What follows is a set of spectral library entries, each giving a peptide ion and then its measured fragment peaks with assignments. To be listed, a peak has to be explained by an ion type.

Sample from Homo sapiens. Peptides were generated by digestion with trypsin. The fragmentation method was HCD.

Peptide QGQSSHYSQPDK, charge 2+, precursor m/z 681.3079
101.071	153	a1
110.072	110	immonium H
129.102	315	y1-H2O
130.087	144	y1-NH3
147.113	339	y1
168.077	79	b2-H2O
186.088	110	b2
213.087	122	internal-PD
262.140	222	y2
297.119	200	b3-NH3
314.146	74	b3
341.182	128	y3-H2O
359.193	999	y3
437.707	72	y7^2+
574.283	231	y5
608.241	168	b6-NH3
617.281	89	y11^2+
672.303	459	p-H2O^2+
672.797	884	p-NH3^2+
737.346	243	y6
771.306	180	b7-NH3
857.353	77	b8-H2O
858.339	111	b8-NH3
874.409	182	y7
875.357	135	b8
961.434	139	y8
985.415	193	b9-H2O
986.401	309	b9-NH3
1003.421	81	b9
1048.471	211	y9
1198.480	79	b11-NH3
Match confidence: very high

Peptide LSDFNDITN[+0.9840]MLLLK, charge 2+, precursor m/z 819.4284
120.081	356	immonium F
129.103	191	y1-H2O
130.087	115	y1-NH3
147.113	203	y1
173.129	999	a2
201.124	453	b2
260.197	190	y2
298.142	173	b3-H2O
316.149	215	b3
373.281	148	y3
377.146	97	internal-DFN
486.365	125	y4
617.407	222	y5
675.263	96	b6-NH3
732.435	200	y6
833.484	508	y7
1061.592	178	y9
1175.636	348	y10
Match confidence: very high

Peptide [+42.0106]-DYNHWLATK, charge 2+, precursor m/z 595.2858
110.071	464	immonium H
129.102	710	y1-H2O
130.050	153	a1
130.087	679	y1-NH3
136.076	352	immonium Y
147.113	811	y1
159.092	161	immonium W
173.092	107	internal-AT
230.151	191	y2-H2O
248.161	745	y2
252.109	293	internal-NH
293.114	999	a2
303.098	103	b2-H2O
319.198	476	y3
321.109	128	b2
324.146	183	internal-HW
378.214	114	y6^2+
432.282	326	y4
435.234	102	y7^2+
438.189	295	internal-NHW
508.268	118	internal-HWLA
544.216	284	a4
551.274	161	internal-NHWL
554.200	194	b4-H2O
572.211	732	b4
618.362	375	y5
730.295	109	a5
740.282	110	b5-H2O
755.420	261	y6
758.291	549	b5
869.467	270	y7
871.375	380	b6
942.410	187	b7
Match confidence: very high

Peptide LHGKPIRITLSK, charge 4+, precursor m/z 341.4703
110.072	854	immonium H
129.102	999	y1-H2O
130.087	450	y1-NH3
147.113	466	y1
186.124	111	internal-GK
195.088	317	internal-HG
216.134	89	y2-H2O
223.155	93	a2
226.155	100	internal-KP
234.145	212	y2
251.151	338	b2
309.871	162	y8^3+
313.200	218	y11^4+
323.183	139	internal-HGK
415.777	168	y7^2+
417.263	401	y11^3+
464.303	431	y8^2+
508.823	185	b9^2+
581.379	85	internal-PIRIT
694.463	120	internal-PIRITL
927.602	109	y8
Match confidence: very high

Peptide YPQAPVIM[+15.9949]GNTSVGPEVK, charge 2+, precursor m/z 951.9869
136.076	207	immonium Y
147.113	133	y1
155.082	117	internal-GP
169.134	209	internal-PV-CO
197.129	257	internal-PV
226.119	688	internal-PQ
227.104	128	internal-PE
233.129	365	a2
243.114	118	b2-H2O
246.182	294	y2
261.124	309	b2
284.125	270	internal-GPE
297.156	999	internal-PQA
310.213	116	internal-PVI
371.172	271	b3-H2O
389.183	616	b3
432.224	359	a4
457.249	98	internal-PVIM[+15.9949]
460.219	846	b4
472.277	335	y4
493.280	127	internal-PQAPV
529.299	877	y5
628.370	251	y6
656.341	120	b6
715.400	235	y7
722.378	161	y14^2+
816.453	102	y8
987.514	457	y10
1070.550	371	y11-CH4SO
1134.548	238	y11
1183.630	271	y12-CH4SO
1247.629	247	y12
1282.711	92	y13-CH4SO
1379.755	916	y14-CH4SO
1443.755	671	y14
1450.791	138	y15-CH4SO
1514.799	181	y15
Match confidence: very high